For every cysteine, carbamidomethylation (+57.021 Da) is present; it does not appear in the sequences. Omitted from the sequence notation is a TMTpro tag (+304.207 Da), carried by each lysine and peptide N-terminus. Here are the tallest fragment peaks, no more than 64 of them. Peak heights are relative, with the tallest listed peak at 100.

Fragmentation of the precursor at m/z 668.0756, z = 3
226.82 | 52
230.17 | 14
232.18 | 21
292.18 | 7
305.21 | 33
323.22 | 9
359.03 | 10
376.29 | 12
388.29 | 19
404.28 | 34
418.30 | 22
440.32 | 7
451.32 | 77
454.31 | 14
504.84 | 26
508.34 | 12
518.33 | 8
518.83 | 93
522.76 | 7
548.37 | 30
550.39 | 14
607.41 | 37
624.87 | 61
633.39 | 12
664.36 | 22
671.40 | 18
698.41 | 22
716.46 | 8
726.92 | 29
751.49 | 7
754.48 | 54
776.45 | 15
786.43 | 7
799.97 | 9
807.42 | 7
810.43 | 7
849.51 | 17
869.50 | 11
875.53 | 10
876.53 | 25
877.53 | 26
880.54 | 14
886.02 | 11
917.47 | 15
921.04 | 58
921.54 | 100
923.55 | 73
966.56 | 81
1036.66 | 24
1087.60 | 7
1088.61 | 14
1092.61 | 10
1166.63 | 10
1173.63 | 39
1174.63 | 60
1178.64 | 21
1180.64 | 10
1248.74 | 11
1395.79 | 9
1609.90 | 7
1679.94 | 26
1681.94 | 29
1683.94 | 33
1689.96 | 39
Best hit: VKAEPDFGVK
Conf.: confident, 99%
Modifications: only the fixed ones
Monoisotopic mass: 2001.2080 Da
Mass error: -1.5 ppm
Share of listed intensity explained: 40%
Backbone bonds with an ion: 9 of 9
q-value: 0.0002
Residues whose order the peaks leave open: none
Interpreted peaks: 518.83 -> b4²⁺, 966.56 -> y6, 451.32 -> y1, 624.87 -> b6²⁺, 754.48 -> y4, 607.41 -> y3, 404.28 -> b1, 305.21 -> intact tag, 726.92 -> b8²⁺, 1036.66 -> b4, 698.41 -> b7²⁺, 776.45 -> b9²⁺, 454.31 -> b3²⁺, 550.39 -> y2, 633.39 -> int KAE, 376.29 -> a1, 1248.74 -> b6, 869.50 -> y5, 1166.63 -> y8, 799.97 -> y9²⁺

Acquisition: Digestion of the proteins employed trypsin. Spectrometer: Orbitrap Fusion Lumos.